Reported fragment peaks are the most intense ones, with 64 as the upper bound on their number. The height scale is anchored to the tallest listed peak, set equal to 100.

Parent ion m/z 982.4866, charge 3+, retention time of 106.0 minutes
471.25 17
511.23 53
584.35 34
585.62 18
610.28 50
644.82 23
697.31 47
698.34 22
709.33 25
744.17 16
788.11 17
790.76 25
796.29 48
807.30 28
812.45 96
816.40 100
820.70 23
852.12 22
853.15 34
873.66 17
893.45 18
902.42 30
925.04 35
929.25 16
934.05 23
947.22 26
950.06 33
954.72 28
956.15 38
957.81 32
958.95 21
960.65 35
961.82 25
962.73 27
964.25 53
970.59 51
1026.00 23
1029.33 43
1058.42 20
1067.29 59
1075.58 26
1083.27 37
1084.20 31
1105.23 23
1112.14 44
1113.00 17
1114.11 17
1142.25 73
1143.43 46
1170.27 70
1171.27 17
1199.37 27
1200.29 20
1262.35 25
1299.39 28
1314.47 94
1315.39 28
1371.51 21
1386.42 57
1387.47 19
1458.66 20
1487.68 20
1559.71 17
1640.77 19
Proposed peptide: (+229.16)-QLLLDC(+57.02)GLGN(+0.98)GSTSESGTESVVAQHR
Confidence: confident
Also possible: -
Mods: a TMT 6/10/11-plex tag on the N-terminus, carbamidomethylation on C6 and deamidation on N10; Precursor mass error: -0.7 ppm; Intensity explained: 68%; Backbone bonds with an ion: 20 of 25; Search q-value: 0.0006; Measured neutral mass: 2944.438 Da
Annotation: b2+ (471.25), y4+ (511.23), b3+ (584.35), y11++ (585.62), y5+ (610.28), b4+ (697.31), b4+ iso1 (698.34), y6+ (709.33), y14++ (744.17), y23+++ or y15++ (788.11), y7+ (796.29), y16-H2O++ (807.30), b5+ (812.45), y16++ (816.40), y17++ (873.66), y18++ (902.42), y8+ (925.04), b17++ (960.65), b7+ (1029.33), y21-H2O++ (1058.42), y21++ (1067.29), b19++ (1075.58), y10+ (1083.27), y10+ iso1 (1084.20), b8+ (1142.25), b8+ iso1 (1143.43), y11+ (1170.27), y11+ iso1 (1171.27), b9+ (1199.37), b9+ iso1 (1200.29), y12+ (1299.39), b10+ (1314.47), b10+ iso1 (1315.39), b11+ (1371.51), y13+ (1386.42), y13+ iso1 (1387.47), b12+ (1458.66), y14+ (1487.68), b13+ (1559.71)

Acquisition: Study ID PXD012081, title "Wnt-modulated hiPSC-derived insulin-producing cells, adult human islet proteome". Sample origin: Homo sapiens. Sample details: run type: fraction series; material: hiPSC-derived pancreatic endocrine cells and adult pancreatic islets (mixed in TMT pool); extract: basic pH reversed-phase peptide fraction. Proteins were proteolysed with trypsin. Fragmentation by CID; spectra measured on Orbitrap Fusion. Fragment masses are of low resolution, good to about 0.5 m/z.